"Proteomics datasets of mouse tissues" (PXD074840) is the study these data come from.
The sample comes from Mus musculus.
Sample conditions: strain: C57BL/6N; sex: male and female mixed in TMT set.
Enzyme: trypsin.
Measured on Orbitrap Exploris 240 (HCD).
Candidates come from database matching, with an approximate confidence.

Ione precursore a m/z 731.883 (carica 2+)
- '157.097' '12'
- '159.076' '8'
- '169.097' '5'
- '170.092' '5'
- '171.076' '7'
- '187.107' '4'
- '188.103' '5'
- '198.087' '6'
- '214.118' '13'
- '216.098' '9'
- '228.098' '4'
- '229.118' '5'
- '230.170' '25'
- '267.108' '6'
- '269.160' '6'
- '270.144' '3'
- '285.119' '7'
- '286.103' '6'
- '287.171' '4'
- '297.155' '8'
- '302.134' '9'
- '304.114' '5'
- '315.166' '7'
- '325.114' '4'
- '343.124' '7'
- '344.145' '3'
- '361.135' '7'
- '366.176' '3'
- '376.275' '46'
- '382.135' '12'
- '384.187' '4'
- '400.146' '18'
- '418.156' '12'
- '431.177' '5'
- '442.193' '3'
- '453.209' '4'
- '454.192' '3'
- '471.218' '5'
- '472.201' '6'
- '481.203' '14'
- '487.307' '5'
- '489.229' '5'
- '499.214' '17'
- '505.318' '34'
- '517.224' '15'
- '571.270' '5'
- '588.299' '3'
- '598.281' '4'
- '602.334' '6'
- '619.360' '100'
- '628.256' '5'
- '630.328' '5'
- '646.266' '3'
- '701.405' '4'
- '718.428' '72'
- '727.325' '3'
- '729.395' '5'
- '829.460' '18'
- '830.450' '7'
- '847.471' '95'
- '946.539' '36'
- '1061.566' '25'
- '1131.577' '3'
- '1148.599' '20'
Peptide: VGGTSDVEVNEK(+229.16)
Confidence in the match: very high, 99%
Chemical formula: C58[13C]4H104N15[15N]O24; Monoisotopic mass: 1461.7514 Da; Bonds covered: 10 of 11; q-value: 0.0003; From protein: 60 kDa heat shock protein, mitochondrial (Hspd1, P63038); Protein positions: 406-417; Protein's organism: Mus musculus; Measured neutral mass: 1461.751 Da; Order taken from the database: V1-G2
Fragment matches:
- '157.097' '12' b2
- '159.076' '8' internal GT
- '169.097' '5' ?
- '170.092' '5' ?
- '171.076' '7' ?
- '187.107' '4' ?
- '188.103' '5' ?
- '198.087' '6' internal GGT-H2O
- '214.118' '13' b3
- '216.098' '9' internal GGT
- '228.098' '4' ?
- '229.118' '5' internal VE
- '230.170' '25' tag ion
- '267.108' '6' ?
- '269.160' '6' ?
- '270.144' '3' ?
- '285.119' '7' ?
- '286.103' '6' internal TSD-H2O
- '287.171' '4' a4
- '297.155' '8' b4-H2O
- '302.134' '9' internal SDV
- '304.114' '5' internal TSD
- '315.166' '7' b4
- '325.114' '4' ?
- '343.124' '7' ?
- '344.145' '3' internal DVE
- '361.135' '7' internal GTSD
- '366.176' '3' ?
- '376.275' '46' y1
- '382.135' '12' ?
- '384.187' '4' b5-H2O
- '400.146' '18' ?
- '418.156' '12' ?
- '431.177' '5' internal SDVE
- '442.193' '3' ?
- '453.209' '4' ?
- '454.192' '3' ?
- '471.218' '5' ?
- '472.201' '6' internal EVNE
- '481.203' '14' ?
- '487.307' '5' y2-H2O
- '489.229' '5' a6
- '499.214' '17' b6-H2O
- '505.318' '34' y2
- '517.224' '15' b6
- '571.270' '5' ?
- '588.299' '3' ?
- '598.281' '4' b7-H2O
- '602.334' '6' y3-NH3
- '619.360' '100' y3
- '628.256' '5' ?
- '630.328' '5' ?
- '646.266' '3' ?
- '701.405' '4' y4-NH3
- '718.428' '72' y4
- '727.325' '3' b8-H2O
- '729.395' '5' ?
- '829.460' '18' y5-H2O
- '830.450' '7' y5-NH3
- '847.471' '95' y5
- '946.539' '36' y6
- '1061.566' '25' y7
- '1131.577' '3' y8-NH3
- '1148.599' '20' y8